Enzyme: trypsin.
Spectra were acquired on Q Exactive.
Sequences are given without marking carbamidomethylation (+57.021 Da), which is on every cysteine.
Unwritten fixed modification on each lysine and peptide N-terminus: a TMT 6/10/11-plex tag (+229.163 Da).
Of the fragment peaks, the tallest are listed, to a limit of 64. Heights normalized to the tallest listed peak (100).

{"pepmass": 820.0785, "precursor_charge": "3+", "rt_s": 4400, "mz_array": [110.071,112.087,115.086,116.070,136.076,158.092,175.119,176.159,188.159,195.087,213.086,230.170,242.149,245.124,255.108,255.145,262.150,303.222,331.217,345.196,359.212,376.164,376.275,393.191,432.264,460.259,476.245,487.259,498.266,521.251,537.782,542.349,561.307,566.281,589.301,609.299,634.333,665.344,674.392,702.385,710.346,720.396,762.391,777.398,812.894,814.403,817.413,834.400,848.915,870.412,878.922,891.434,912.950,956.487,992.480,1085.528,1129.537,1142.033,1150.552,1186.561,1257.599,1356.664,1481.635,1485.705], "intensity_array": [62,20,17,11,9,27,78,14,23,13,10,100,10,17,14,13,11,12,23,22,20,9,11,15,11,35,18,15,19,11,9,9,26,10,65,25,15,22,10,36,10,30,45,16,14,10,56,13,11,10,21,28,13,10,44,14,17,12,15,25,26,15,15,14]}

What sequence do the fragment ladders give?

Precursor at m/z 820.0785 and 3+, hence neutral mass 2457.214 Da.

The y ions, taken from the C-terminus, build up from water plus a proton (19.018):
y1 175.119: +156.101 = R
y2 262.150: +87.031 = S
y3 393.191: +131.041 = M
y4 521.251: +128.060 = Q
y5 634.333: +113.082 = L/I
y6 762.391: +128.058 = Q
y7 891.434: +129.043 = E
y8 992.480: +101.046 = T
y9 1129.537: +137.057 = H
y10 1186.561: +57.024 = G
y11 1257.599: +71.038 = A
y12 1356.664: +99.065 = V
y13 1485.705: +129.041 = E
Remainder from the last y ion to MH+: 972.52 = a stretch that the mass alone does not identify

The b ions, taken from the N-terminus, build up from a proton (1.007):
b1 331.217: +330.210 = T with the terminal +229.16
b2 460.259: +129.042 = E
b3 589.301: +129.042 = E
b4 702.385: +113.084 = L/I
b5 817.413: +115.028 = maybe D

From b 817.413, y 1485.705 and the neutral mass: 156.11 = R

These singly charged ions give only part of the sequence: TEEL[115.028 Da]REVAGHTEQLQMSR. Read L as L or I.

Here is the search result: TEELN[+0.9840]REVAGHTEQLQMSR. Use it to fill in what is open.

N[+0.9840] weighs 115.027, for the gap of 115.028.
Whole peptide: calculated 2457.212 Da, measured 2457.214.

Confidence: firm
Peak labels: cleaved tag = 230.170; y1 = 175.119; b3 = 589.301; H immonium = 110.071; b5 = 817.413; y6 = 762.391; y8 = 992.480; b4 = 702.385; b2 = 460.259; y7 = 891.434; y1-17 = 158.092; a3 = 561.307; y11 = 1257.599; y10 = 1186.561; b1 = 331.217; b10^2 = 665.344; y15^2 = 878.922; R-17 immonium = 112.087; y9 = 1129.537; y2-17 = 245.124; y12 = 1356.664; y5 = 634.333; b6^2 = 487.259; y3 = 393.191; y14-17^2 = 812.894; y13 = 1485.705; b7-17 = 1085.528; b14^2 = 912.950; int GH = 195.087; a1 = 303.222; y4 = 521.251; y2 = 262.150; b13^2 = 848.915; a2 = 432.264; parent-17^3 = 814.403; int QL = 242.149; a4 = 674.392; y15-17^2 = 870.412; b6-17 = 956.487; y3-17 = 376.164